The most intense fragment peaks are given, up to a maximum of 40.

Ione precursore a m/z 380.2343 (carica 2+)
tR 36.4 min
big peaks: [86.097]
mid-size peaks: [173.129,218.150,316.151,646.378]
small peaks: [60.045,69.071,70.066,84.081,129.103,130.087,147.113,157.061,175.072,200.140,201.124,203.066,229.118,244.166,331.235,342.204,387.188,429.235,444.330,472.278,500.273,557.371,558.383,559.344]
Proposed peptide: ISDILAK, secure, 98%
Modifications: none | Molecular formula: C34H62N8O11 | Precursor error: +0.3 ppm | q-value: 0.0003
Peak identities: 60.045 -> immonium S, 84.081 -> immonium K-NH3, 86.097 -> immonium L/I, 129.103 -> y1-H2O, 130.087 -> y1-NH3, 147.113 -> y1, 173.129 -> a2, 175.072 -> int. SD-CO, 200.140 -> y2-H2O, 201.124 -> b2, 203.066 -> int. SD, 218.150 -> y2, 229.118 -> int. DI, 316.151 -> b3, 331.235 -> y3, 342.204 -> int. DIL, 429.235 -> b4, 559.344 -> y5, 646.378 -> y6

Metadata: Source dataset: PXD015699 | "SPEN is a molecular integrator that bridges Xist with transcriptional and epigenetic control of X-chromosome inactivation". Origin (species): Mus musculus. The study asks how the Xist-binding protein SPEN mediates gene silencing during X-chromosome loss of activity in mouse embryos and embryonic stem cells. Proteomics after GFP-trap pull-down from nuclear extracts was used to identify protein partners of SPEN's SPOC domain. Sample details: material: nuclear extract; extract: GFP-trap immunoprecipitate. The proteins had been digested by trypsin. Setup: Q Exactive HF-X, HCD.